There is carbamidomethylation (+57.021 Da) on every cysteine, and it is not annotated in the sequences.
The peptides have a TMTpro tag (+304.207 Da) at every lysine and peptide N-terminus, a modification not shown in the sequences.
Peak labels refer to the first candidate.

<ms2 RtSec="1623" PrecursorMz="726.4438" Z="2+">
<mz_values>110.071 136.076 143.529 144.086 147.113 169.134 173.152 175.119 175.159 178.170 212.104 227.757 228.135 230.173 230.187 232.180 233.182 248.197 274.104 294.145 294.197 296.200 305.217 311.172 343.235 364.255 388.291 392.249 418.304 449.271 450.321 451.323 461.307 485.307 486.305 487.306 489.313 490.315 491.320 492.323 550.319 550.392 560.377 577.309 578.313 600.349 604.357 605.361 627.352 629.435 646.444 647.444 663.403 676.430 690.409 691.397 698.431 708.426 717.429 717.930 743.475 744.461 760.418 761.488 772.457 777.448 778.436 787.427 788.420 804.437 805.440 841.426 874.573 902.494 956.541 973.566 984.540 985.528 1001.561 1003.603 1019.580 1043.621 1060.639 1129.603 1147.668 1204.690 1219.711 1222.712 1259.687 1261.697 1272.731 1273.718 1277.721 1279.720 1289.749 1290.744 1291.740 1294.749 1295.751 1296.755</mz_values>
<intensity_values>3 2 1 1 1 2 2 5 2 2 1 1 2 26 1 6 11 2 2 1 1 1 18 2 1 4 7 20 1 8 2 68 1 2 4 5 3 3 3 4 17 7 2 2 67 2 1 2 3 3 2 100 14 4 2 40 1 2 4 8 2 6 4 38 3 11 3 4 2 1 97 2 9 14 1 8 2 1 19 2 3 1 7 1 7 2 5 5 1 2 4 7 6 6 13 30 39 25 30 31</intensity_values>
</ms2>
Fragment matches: 451.32 -> y1 +K; 550.39 -> y2 +V; 647.44 -> y3 +P; 761.49 -> y4 +N; 874.57 -> y5 +I; 1060.64 -> y7 +GE; 392.25 -> b1 +S; 449.27 -> b2 +G; 578.31 -> b3 +E; 691.40 -> b4 +I; 805.44 -> b5 +N; 902.49 -> b6 +P; 1001.56 -> b7 +V; 629.44 -> y3-H2O; 743.48 -> y4-H2O; 744.46 -> y4-NH3; 1043.62 -> y7-NH3; 787.43 -> b5-H2O; 788.42 -> b5-NH3; 984.54 -> b7-NH3; 364.26 -> a1; 550.32 -> a3; 663.40 -> a4; 777.45 -> a5; 973.57 -> a7; 717.93 -> precursor-NH3^2+; 212.10 -> int(NP); 228.14 -> int(IN); 311.17 -> int(NPV); 305.22 -> whole tag
Leading candidate: SGEINPVK, 0.99
Molecular formula: C52[13C]14H112N12[15N]4O19 | Bond coverage: 7 of 7 | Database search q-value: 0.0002 | Measured neutral mass: 1450.873 Da

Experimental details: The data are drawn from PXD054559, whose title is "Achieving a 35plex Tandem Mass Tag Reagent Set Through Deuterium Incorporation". Origin (species): Homo sapiens. Recorded for this sample: material: cells. Proteins were cut into peptides with trypsin. Fragmentation = HCD.